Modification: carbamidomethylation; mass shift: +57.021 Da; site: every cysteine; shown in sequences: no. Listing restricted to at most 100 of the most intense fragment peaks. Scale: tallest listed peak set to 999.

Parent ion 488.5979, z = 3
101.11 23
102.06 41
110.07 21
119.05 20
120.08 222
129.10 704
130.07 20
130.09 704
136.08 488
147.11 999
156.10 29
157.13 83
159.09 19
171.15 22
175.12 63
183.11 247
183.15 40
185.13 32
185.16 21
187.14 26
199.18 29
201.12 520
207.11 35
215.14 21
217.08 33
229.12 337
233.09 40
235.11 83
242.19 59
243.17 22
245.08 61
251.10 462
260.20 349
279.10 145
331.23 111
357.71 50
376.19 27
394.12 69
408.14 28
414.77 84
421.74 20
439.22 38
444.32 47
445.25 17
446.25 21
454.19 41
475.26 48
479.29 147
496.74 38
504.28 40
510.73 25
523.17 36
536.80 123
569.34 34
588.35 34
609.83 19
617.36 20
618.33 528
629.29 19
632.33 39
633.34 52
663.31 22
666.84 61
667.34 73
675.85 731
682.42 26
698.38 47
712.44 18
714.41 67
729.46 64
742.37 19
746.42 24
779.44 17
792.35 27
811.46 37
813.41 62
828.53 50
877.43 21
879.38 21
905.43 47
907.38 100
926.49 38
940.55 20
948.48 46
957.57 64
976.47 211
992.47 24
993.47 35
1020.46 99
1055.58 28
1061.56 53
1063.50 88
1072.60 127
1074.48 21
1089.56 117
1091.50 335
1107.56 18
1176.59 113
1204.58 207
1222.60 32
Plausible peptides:
  IDYDEVRELALK (confidence 99%)
Cleavages seen: 10 of 11
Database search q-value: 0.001
Species: Thermoclostridium stercorarium
Precursor neutral mass: 1462.772 Da
Specificity: one end was not made by the enzyme
Residues whose order the peaks leave open: R7-E8
Fragment ions: imm(K) = 101.11 | imm(E) = 102.06 | y1-H2O = 129.10 | y1-NH3 = 130.09 | imm(Y) = 136.08 | y1 = 147.11 | int. LA-CO = 157.13 | int. LA = 185.13 | a2 = 201.12 | int. DE-CO = 217.08 | b2 = 229.12 | y2-H2O = 242.19 | y2-NH3 = 243.17 | int. DE = 245.08 | int. DY-CO = 251.10 | y2 = 260.20 | int. DY = 279.10 | y3 = 331.23 | int. DYD = 394.12 | int. YDE = 408.14 | y7 2+ = 414.77 | y4 = 444.32 | y8 2+ = 479.29 | b8 2+ = 510.73 | int. DYDE = 523.17 | y9 2+ = 536.80 | y10-NH3 2+ = 609.83 | y10 2+ = 618.33 | y11-H2O 2+ = 666.84 | y11-NH3 2+ = 667.34 | y11 2+ = 675.85 | y6-NH3 = 712.44 | y6 = 729.46 | y7 = 828.53 | y8-NH3 = 940.55 | y8 = 957.57 | a8 = 992.47 | b8 = 1020.46 | y9-NH3 = 1055.58 | y9 = 1072.60 | a10 = 1176.59 | b10 = 1204.58

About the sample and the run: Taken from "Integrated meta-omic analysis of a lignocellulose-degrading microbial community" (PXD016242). Recorded for this sample: organism: SEM1b microbial consortium (Ruminiclostridium thermocellum, Coprothermobacter proteolyticus, Methanothermobacter thermautotrophicus and others); material: cells from culture; medium: spruce cellulose medium; time: 23 h. Proteolysis was carried out with trypsin. Instrument = Q Exactive; fragmentation = HCD.